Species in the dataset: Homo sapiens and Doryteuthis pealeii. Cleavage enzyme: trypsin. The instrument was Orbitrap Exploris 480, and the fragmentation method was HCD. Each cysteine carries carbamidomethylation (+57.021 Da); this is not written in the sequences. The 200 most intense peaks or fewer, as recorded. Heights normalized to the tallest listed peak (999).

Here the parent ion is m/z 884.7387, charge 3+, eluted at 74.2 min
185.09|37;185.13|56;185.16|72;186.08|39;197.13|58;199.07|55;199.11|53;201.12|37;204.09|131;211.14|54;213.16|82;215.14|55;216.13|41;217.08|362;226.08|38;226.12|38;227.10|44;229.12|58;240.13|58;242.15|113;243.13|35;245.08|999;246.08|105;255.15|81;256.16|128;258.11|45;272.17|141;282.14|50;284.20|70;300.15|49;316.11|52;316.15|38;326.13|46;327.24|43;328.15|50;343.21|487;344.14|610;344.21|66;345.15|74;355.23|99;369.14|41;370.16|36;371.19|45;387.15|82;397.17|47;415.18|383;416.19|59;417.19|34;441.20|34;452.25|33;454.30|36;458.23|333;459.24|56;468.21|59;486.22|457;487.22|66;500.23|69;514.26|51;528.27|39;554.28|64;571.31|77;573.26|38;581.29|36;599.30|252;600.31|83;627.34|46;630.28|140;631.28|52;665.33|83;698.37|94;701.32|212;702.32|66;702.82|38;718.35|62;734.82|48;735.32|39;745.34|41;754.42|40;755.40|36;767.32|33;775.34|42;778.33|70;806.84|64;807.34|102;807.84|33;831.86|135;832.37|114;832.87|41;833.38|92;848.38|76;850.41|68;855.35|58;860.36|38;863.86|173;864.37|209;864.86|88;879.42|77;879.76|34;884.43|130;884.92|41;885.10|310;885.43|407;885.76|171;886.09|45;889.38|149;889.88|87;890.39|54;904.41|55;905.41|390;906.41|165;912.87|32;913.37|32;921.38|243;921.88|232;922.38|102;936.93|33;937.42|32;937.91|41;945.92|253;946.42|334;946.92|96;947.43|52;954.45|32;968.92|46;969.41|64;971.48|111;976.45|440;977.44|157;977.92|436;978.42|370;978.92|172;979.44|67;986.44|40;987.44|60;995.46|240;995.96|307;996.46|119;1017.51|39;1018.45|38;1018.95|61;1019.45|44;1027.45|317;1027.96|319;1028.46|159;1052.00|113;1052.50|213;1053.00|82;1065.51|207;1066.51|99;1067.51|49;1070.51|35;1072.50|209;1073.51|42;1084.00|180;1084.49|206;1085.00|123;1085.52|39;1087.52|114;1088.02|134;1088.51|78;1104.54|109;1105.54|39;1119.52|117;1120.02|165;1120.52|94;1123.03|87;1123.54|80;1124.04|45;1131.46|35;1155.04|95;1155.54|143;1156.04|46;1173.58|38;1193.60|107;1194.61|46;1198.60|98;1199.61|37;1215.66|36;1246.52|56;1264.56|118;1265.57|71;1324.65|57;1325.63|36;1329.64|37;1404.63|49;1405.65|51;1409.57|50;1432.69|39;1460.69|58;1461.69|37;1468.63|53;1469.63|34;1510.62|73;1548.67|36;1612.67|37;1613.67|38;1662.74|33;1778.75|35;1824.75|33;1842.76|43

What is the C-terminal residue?
Arginine, i.e. R.

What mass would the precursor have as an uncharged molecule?
Neutral mass = 3 × (m/z − 1.00728) = 2651.194 Da.

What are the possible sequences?
DEVAALVIDNGSGM(ox)CKAGFAGDDAPR
Conf.: very strong
Also possible: n/a

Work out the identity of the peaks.
272.17 [y2] | 343.21 [y3] | 458.23 [y4] | 573.26 [y5] | 630.28 [y6] | 701.32 [y7] | 848.38 [y8] | 905.41 [y9] | 976.45 [y10] | 1104.54 [y11] | 1264.56 [y12] | 1468.63 [y14] | 734.82 [y14++] | 778.33 [y15++] | 1612.67 [y16] | 806.84 [y16++] | 863.86 [y17++] | 921.38 [y18++] | 977.92 [y19++] | 1027.45 [y20++] | 1084.00 [y21++] | 1119.52 [y22++] | 1155.04 [y23++] | 245.08 [b2] | 344.14 [b3] | 415.18 [b4] | 486.22 [b5] | 599.30 [b6] | 698.37 [b7] | 1548.67 [b15] | 255.15 [y2-NH3] | 1087.52 [y11-NH3] | 1404.63 [y14-CH4SO] | 702.82 [y14-CH4SO++] | 1662.74 [y17-CH4SO] | 831.86 [y17-CH4SO++] | 855.35 [y17-NH3++] | 889.38 [y18-CH4SO++] | 912.87 [y18-NH3++] | 945.92 [y19-CH4SO++] | 968.92 [y19-H2O++] | 969.41 [y19-NH3++] | 995.46 [y20-CH4SO++] | 1018.45 [y20-H2O++] | 1018.95 [y20-NH3++] | 1052.00 [y21-CH4SO++] | 1123.03 [y23-CH4SO++] | 326.13 [b3-H2O] | 397.17 [b4-H2O] | 468.21 [b5-H2O] | 581.29 [b6-H2O] | 217.08 [a2] | 316.15 [a3] | 571.31 [a6] | 185.13 [int(AL)] | 185.16 [int(LV-CO)] | 201.12 [int(EV-CO)] | 213.16 [int(LV)] | 229.12 [int(EV)] | 242.15 [int(VAA)] | 256.16 [int(AAL)] | 282.14 [int(EVA-H2O)] | 284.20 [int(ALV)] | 300.15 [int(EVA)] | 355.23 [int(VAAL)] | 371.19 [int(EVAA)] | 417.19 [int(CKAG)] | 246.08 [b2 isotope] | 344.21 [y3 isotope] | 345.15 [b3 isotope] | 416.19 [b4 isotope] | 459.24 [y4 isotope] | 487.22 [b5 isotope] | 600.31 [b6 isotope] | 631.28 [y6 isotope] | 702.32 [y7 isotope] | 735.32 [y14++ isotope] | 807.34 [y16++ isotope] | 807.84 [y16++ 2nd isotope] | 832.37 [y17-CH4SO++ isotope] | 832.87 [y17-CH4SO++ 2nd isotope] | 864.37 [y17++ isotope] | 864.86 [y17++ 2nd isotope] | 889.88 [y18-CH4SO++ isotope] | 906.41 [y9 isotope] | 913.37 [y18-NH3++ isotope] | 921.88 [y18++ isotope] | 922.38 [y18++ 2nd isotope] | 946.42 [y19-CH4SO++ isotope] | 946.92 [y19-CH4SO++ 2nd isotope] | 977.44 [y10 isotope] | 978.42 [y19++ isotope] | 978.92 [y19++ 2nd isotope] | 995.96 [y20-CH4SO++ isotope] | 996.46 [y20-CH4SO++ 2nd isotope] | 1019.45 [y20-NH3++ isotope] | 1027.96 [y20++ isotope] | 1028.46 [y20++ 2nd isotope] | 1052.50 [y21-CH4SO++ isotope] | 1053.00 [y21-CH4SO++ 2nd isotope] | 1105.54 [y11 isotope] | 1120.02 [y22++ isotope] | 1120.52 [y22++ 2nd isotope] | 1123.54 [y23-CH4SO++ isotope] | 1124.04 [y23-CH4SO++ 2nd isotope] | 1155.54 [y23++ isotope] | 1156.04 [y23++ 2nd isotope] | 1265.57 [y12 isotope] | 1405.65 [y14-CH4SO isotope] | 1469.63 [y14 isotope] | 1613.67 [y16 isotope]

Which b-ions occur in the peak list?
b2, b3, b4, b5, b6, b7 and b15.